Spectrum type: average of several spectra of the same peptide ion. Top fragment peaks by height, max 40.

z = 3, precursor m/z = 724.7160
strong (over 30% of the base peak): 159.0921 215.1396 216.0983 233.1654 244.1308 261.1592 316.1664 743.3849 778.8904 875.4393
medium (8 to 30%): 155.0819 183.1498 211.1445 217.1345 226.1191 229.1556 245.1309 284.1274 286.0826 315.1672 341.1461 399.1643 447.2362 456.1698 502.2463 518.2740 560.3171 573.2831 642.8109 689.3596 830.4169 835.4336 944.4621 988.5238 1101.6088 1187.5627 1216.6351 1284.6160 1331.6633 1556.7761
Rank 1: FLLELPQDDLIWEQERK - 0.99
Mods: none | Chemical formula: C100H154N24O30 | Theoretical neutral mass: 2171.1263 Da | Cleavages seen: 10 of 16 | Source protein: ATP-dependent DNA helicase Rep (rep, P09980) | Stretches of unproven order: F1-L2, L3-E4, P6-Q7, Q14-K17
Explained peaks:
m/z 560.32: y4
m/z 689.36: y5
m/z 875.44: y6
m/z 988.52: y7
m/z 1101.61: y8
m/z 1216.64: y9
m/z 1331.66: y10
m/z 1556.78: y12
m/z 778.89: y12(2+)
m/z 835.43: y13(2+)
m/z 261.16: b2
m/z 233.17: a2
m/z 183.15: int(LP-CO)
m/z 211.14: int(LP)
m/z 226.12: int(PQ)
m/z 341.15: int(PQD)
m/z 456.17: int(PQDD)
m/z 159.09: W immonium

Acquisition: The sample derives from Escherichia coli. Fragmentation was carried out by HCD.